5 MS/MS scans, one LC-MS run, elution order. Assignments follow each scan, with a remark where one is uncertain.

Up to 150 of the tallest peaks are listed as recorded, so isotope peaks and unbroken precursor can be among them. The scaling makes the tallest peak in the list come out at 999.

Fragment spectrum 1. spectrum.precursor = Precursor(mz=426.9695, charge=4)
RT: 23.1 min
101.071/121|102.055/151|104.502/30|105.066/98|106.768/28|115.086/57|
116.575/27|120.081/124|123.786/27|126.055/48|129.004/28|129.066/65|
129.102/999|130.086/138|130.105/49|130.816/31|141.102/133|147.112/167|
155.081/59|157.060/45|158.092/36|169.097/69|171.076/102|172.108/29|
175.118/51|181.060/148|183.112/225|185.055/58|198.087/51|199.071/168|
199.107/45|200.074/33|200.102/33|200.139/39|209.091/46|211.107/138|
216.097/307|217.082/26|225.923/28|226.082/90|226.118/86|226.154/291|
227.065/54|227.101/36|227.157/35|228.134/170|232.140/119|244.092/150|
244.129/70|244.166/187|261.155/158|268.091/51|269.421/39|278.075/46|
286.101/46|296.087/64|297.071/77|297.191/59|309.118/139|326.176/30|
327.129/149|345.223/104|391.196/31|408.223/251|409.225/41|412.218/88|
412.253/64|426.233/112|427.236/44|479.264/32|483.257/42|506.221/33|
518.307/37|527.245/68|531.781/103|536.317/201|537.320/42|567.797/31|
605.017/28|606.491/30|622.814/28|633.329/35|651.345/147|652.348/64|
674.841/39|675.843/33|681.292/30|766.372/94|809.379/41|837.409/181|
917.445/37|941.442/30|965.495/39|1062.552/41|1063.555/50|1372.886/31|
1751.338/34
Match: LNESQAPKADN[Deamidated]KFNK
Confidence in the match: 0.99
Molecular formula: C73H117N21O26; Backbone bonds with an ion: 11 of 14; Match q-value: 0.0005; Protein: Immunoglobulin G-binding protein A (spa, P38507)
Fragment assignments:
ion	m/z
imm(Q)	101.071
imm(E)	102.055
imm(F)	120.081
y1-H2O	129.102
y1-NH3	130.086
y1-H2O isotope	130.105
y1	147.112
a2	200.139
b2-NH3	211.107
b2	228.134
y2-NH3	244.129
y2	261.155
internal APK	297.191
y5 2+	326.176
y3-NH3	391.196
y3	408.223
y3 isotope	409.225
internal PKAD	412.218
y8 2+	483.257
internal DN[Deamidated]KF	506.221
y4-H2O	518.307
internal PKADN[Deamidated]	527.245
y9 2+	531.781
y4	536.317
y4 isotope	537.320
y11-NH3 2+	622.814
y5	651.345
y5 isotope	652.348
y12 2+	674.841
y6	766.372
y7	837.409
y8	965.495
y9	1062.552
y9 isotope	1063.555

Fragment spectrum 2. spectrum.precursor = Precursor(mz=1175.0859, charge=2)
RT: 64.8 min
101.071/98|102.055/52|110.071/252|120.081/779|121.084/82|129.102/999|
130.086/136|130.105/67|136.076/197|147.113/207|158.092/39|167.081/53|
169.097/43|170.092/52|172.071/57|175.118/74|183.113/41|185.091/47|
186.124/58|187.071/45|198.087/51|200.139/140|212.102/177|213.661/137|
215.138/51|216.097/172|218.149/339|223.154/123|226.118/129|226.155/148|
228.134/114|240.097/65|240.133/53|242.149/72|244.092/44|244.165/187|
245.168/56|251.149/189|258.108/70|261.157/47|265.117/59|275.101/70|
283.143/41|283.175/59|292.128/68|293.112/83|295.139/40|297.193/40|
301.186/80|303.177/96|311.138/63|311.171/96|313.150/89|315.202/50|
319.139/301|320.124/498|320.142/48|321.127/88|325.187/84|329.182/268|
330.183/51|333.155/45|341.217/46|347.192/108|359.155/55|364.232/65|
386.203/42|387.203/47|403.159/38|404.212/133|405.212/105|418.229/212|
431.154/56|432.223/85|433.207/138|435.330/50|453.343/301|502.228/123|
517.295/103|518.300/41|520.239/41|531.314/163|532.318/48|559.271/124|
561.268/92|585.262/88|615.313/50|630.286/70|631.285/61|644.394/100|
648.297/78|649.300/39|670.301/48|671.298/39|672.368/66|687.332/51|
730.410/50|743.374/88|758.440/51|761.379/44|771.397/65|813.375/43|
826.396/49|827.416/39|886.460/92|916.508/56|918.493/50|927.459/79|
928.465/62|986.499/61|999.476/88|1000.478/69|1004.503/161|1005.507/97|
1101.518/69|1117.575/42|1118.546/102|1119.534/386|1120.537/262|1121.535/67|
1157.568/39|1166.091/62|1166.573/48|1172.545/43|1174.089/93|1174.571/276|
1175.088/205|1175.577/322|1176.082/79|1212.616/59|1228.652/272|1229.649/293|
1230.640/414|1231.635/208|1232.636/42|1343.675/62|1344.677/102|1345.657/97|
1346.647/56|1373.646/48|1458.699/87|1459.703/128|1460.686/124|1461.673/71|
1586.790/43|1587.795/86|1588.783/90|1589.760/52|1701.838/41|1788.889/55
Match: N[Deamidated]GFIQSLKDDPSQSTNVLGEAK
Confidence in the match: 0.95
Molecular formula: C100H161N27O38; Backbone bonds with an ion: 16 of 21; Protein: Immunoglobulin G-binding protein A (spa, P38507)
Fragment assignments:
ion	m/z
imm(Q)	101.071
imm(E)	102.055
imm(F)	120.081
imm(F) isotope	121.084
y1-H2O	129.102
y1-NH3	130.086
y1-H2O isotope	130.105
y1	147.113
y2-H2O	200.139
y2	218.149
internal GEA-H2O	240.097
internal GEA	258.108
a3	292.128
internal PSQ-H2O	295.139
internal PSQ	313.150
b3	320.124
b3 isotope	321.127
y3-H2O	329.182
y3-H2O isotope	330.183
y3	347.192
internal KDD	359.155
y4-H2O	386.203
y4	404.212
a4	405.212
b4	433.207
y5	517.295
y5 isotope	518.300
b5	561.268
b6-H2O	630.286
b6	648.297
b6 isotope	649.300
y7	730.410
b7-H2O	743.374
b7	761.379
y9	918.493
b9-H2O	986.499
b9	1004.503
b9 isotope	1005.507
b10-H2O	1101.518
y21 2+	1117.575
b10	1119.534
b10 isotope	1120.537
b10 2nd isotope	1121.535
precursor-NH3 2+	1166.573
precursor 2+	1175.088
y12-H2O	1212.616
y12	1230.640
y12 isotope	1231.635
y12 2nd isotope	1232.636
y13	1345.657
y14	1460.686
y17	1788.889

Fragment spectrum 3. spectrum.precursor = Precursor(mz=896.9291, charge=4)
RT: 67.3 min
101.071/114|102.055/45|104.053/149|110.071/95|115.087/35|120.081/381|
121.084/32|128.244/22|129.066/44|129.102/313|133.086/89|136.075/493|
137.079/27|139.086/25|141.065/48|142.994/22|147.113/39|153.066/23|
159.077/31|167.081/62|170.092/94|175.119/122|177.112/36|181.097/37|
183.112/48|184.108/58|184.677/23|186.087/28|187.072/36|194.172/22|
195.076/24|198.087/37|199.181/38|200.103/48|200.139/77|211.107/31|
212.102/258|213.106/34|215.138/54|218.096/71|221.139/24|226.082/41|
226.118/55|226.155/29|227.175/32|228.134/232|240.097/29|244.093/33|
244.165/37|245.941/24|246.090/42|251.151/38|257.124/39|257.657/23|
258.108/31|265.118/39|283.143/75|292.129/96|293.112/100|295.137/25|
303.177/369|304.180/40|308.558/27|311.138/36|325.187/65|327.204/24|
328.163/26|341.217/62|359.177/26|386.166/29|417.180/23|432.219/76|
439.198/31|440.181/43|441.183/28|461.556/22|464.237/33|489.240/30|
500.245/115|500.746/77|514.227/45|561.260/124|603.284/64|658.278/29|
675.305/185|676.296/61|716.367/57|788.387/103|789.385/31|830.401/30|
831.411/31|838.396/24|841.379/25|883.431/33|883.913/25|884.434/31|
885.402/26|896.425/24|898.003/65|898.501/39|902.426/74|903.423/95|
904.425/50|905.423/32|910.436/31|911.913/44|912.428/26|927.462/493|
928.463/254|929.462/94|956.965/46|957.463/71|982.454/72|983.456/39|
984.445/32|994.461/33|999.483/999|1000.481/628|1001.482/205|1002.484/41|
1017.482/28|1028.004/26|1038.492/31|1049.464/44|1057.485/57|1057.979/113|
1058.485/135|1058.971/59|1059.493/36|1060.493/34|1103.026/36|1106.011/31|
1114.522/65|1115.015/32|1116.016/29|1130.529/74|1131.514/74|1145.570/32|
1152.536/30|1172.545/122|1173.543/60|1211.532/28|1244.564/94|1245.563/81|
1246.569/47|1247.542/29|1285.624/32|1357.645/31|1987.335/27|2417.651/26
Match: ADAQQNKFNKDQQSAFYEILNMPNLNEEQR with an M+1 precursor
Confidence in the match: 0.30
Runners-up: ADAQQNKFNKDQQ[Deamidated]SAFYEILNMPNLNEEQR (0.30); ADAQQNKFNKDQ[Deamidated]QSAFYEILNMPNLNEEQR (0.25); anything else (0.15)
Protein: Immunoglobulin G-binding protein A (spa, P38507)
Fragment assignments for the first candidate:
ion	m/z
imm(Q)	101.071
imm(E)	102.055
imm(M)	104.053
imm(F)	120.081
imm(F) isotope	121.084
imm(Y)	136.075
imm(Y) isotope	137.079
a2	159.077
y1	175.119
internal PN-CO	184.108
b2	187.072
internal IL-CO	199.181
internal AQ	200.103
internal LN-CO	200.139
internal PN	212.102
internal PN isotope	213.106
internal NM-CO	218.096
internal IL	227.175
internal LN	228.134
b3-H2O	240.097
internal DQ	244.093
internal NM	246.090
internal QQ	257.124
b3	258.108
internal YE-CO	265.118
internal FY-CO	283.143
internal YE	293.112
y2	303.177
y2 isotope	304.180
internal FY	311.138
internal PNL	325.187
internal AQQ	328.163
internal ILN	341.217
internal LNM	359.177
b4	386.166
y3	432.219
internal FYE	440.181
y8 2+	500.245
y8 2+ isotope	500.746
b5	514.227
y4	561.260
y5-NH3	658.278
y5	675.305
y6	788.387
y6 isotope	789.385
y7	902.426
b8	903.423
b8 isotope	904.425
b8 2nd isotope	905.423
y8-NH3	982.454
y8-NH3 isotope	983.456
b17-NH3 2+	984.445
y8	999.483
y8 isotope	1000.481
y8 2nd isotope	1001.482
y8 3rd isotope	1002.484
b9	1017.482
b18 2+	1057.485
b18 2+ isotope	1057.979
b18 2+ 2nd isotope	1058.485
y9	1130.529
b10	1145.570
y10	1244.564
y10 isotope	1245.563
y10 2nd isotope	1246.569
y11	1357.645

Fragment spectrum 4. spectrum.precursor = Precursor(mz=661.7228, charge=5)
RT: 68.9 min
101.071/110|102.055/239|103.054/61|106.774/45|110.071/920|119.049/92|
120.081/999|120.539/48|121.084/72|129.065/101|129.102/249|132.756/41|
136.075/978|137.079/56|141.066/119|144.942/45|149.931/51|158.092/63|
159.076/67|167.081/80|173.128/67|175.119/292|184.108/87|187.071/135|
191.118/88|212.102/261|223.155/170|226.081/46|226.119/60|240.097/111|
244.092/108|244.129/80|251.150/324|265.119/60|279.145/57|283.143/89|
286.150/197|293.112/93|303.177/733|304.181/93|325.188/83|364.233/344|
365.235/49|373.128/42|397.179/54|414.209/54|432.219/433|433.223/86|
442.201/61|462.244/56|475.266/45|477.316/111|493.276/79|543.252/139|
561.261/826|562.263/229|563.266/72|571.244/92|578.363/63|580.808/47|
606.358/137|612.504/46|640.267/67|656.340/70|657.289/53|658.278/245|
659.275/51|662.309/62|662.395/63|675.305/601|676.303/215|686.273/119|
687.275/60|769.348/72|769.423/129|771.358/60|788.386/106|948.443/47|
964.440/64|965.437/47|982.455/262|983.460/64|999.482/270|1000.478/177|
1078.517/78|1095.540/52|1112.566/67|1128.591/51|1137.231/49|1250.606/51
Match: ADN[Deamidated]KFNKEQQN[Deamidated]AFYEILHLPNLNEEQR
Confidence in the match: 0.25
Runners-up: ADNKFN[Deamidated]KEQQN[Deamidated]AFYEILHLPNLNEEQR (0.25); ADN[Deamidated]KFNKEQQ[Deamidated]NAFYEILHLPNLNEEQR (0.05); ADNKFN[Deamidated]KEQQ[Deamidated]NAFYEILHLPNLNEEQR (0.05); anything else (0.40)
Fragment assignments for the first candidate:
ion	m/z
imm(Q)	101.071
imm(E)	102.055
imm(H)	110.071
imm(F)	120.081
imm(F) isotope	121.084
imm(Y)	136.075
imm(Y) isotope	137.079
y1-NH3	158.092
a2	159.076
y1	175.119
internal PN-CO	184.108
b2	187.071
internal PN	212.102
internal LH-CO	223.155
internal QN[Deamidated]	244.092
internal N[Deamidated]K	244.129
internal LH	251.150
internal YE-CO	265.119
y2-NH3	286.150
internal YE	293.112
y2	303.177
y2 isotope	304.181
internal LPN	325.188
internal ILH	364.233
internal ILH isotope	365.235
y3-H2O	414.209
y3	432.219
y3 isotope	433.223
internal HLPN	462.244
internal ILHL	477.316
internal EILH	493.276
y4-H2O	543.252
y4	561.261
y4 isotope	562.263
y4 2nd isotope	563.266
y5-H2O	657.289
y5-NH3	658.278
y5-NH3 isotope	659.275
y5	675.305
y5 isotope	676.303
b13 2+	769.348
y6-NH3	771.358
y6	788.386
b8	948.443
y8-NH3	982.455
y8-NH3 isotope	983.460
y8	999.482
y8 isotope	1000.478
y26 3+	1078.517
y9-NH3	1095.540
y9	1112.566

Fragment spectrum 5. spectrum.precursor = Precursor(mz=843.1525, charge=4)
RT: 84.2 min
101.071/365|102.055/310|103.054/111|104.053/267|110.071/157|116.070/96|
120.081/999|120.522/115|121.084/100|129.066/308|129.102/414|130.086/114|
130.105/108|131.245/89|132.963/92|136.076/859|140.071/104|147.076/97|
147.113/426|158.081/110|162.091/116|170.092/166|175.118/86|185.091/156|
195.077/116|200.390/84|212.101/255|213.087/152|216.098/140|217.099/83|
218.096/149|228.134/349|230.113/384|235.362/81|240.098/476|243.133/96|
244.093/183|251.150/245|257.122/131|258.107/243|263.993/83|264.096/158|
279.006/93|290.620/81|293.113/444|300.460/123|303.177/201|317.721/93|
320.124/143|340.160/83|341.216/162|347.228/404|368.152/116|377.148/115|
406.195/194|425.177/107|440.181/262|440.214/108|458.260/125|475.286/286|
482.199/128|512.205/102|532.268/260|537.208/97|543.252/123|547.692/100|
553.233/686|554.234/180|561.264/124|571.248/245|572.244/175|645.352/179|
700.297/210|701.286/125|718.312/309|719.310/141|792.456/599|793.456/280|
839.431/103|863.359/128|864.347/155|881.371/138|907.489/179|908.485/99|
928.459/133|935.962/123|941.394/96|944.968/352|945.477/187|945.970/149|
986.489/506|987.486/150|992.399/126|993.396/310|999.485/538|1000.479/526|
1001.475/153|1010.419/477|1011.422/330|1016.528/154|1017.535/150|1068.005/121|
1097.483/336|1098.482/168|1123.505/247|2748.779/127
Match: EQQNAFYEILNMPNLN[Deamidated]EEQRN[Deamidated]GFIQSLK
Confidence in the match: 0.45
Runners-up: EQQNAFYEILNMPNLNEEQ[Deamidated]RN[Deamidated]GFIQSLK (0.20); EQQNAFYEILNMPN[Deamidated]LNEEQRN[Deamidated]GFIQSLK (0.10); EQQNAFYEILNMPNLNEEQR[Deamidated]N[Deamidated]GFIQSLK (0.05); anything else (0.20)
Protein: Immunoglobulin G-binding protein A (spa, P38507)
Fragment assignments for the first candidate:
ion	m/z
imm(Q)	101.071
a1	102.055
imm(M)	104.053
imm(F)	120.081
imm(F) isotope	121.084
y1-H2O	129.102
y1-NH3	130.086
y1-H2O isotope	130.105
imm(Y)	136.076
y1	147.113
internal PN	212.101
internal QS	216.098
internal LN	228.134
a2	230.113
b2-H2O	240.098
internal EI	243.133
internal QQ	257.122
b2	258.107
internal YE	293.113
internal N[Deamidated]GF	320.124
internal ILN	341.216
y3	347.228
b3-H2O	368.152
internal YEI	406.195
internal FYE	440.181
internal PNLN[Deamidated]	440.214
y4-NH3	458.260
y4	475.286
b4-H2O	482.199
a5	543.252
b5-H2O	553.233
b5-H2O isotope	554.234
b5	571.248
b6-H2O	700.297
b6-NH3	701.286
b6	718.312
b6 isotope	719.310
y7	792.456
y7 isotope	793.456
y14 2+	839.431
b7-H2O	863.359
b7-NH3	864.347
b7	881.371
y8	907.489
y8 isotope	908.485
y16-H2O 2+	935.962
y16 2+	944.968
y16 2+ isotope	945.477
y16 2+ 2nd isotope	945.970
b8-H2O	992.399
b8-NH3	993.396
b8	1010.419
b8 isotope	1011.422
b9	1123.505

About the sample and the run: Origin (species): Mus musculus. Experimental condition: strain: Fh1fl/fl cell line; material: cells; genotype: wild type (Fh1 floxed); time: 48 hours culture; extract: RIME immunoprecipitation, on-bead tryptic digest. Digestion: trypsin. Spectra were acquired by HCD fragmentation; the instrument was Q Exactive HF.